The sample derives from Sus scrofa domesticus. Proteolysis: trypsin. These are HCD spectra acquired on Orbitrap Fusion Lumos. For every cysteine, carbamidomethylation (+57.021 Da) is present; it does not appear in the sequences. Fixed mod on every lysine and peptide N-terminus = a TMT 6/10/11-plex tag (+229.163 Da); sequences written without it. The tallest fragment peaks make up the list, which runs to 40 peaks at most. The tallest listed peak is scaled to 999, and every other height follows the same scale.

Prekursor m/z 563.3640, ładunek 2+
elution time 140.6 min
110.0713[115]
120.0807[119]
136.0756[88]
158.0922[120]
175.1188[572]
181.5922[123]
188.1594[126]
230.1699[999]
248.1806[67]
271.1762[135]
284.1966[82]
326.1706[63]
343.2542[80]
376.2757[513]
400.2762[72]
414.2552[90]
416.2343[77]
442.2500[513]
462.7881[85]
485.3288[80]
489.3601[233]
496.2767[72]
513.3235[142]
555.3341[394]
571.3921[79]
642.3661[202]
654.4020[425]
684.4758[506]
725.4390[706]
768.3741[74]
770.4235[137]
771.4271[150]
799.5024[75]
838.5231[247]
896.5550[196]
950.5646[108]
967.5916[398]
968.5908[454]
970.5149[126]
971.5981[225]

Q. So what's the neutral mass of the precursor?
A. Applying (m/z − 1.00728) × 2 yields 1124.713 Da.

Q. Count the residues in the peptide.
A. 8 residues.

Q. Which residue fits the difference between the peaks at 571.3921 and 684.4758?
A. The spacing of 113.0837 matches leucine or isoleucine (L/I), whose residue mass is 113.0841.

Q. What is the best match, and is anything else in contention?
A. PDIVALLR
Confidence in the match: 0.99
Other possibilities: none found

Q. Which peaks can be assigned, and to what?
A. 230.17 is intact tag, 725.44 is b5, 175.12 is y1, 442.25 is b2, 684.48 is y6, 654.40 is b4, 555.33 is b3, 838.52 is b6, 271.18 is y2-17, 158.09 is y1-17, 414.26 is a2, 284.20 is int(IVA), 571.39 is y5, 799.50 is y7

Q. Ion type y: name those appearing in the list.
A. y1, y5, y6 and y7.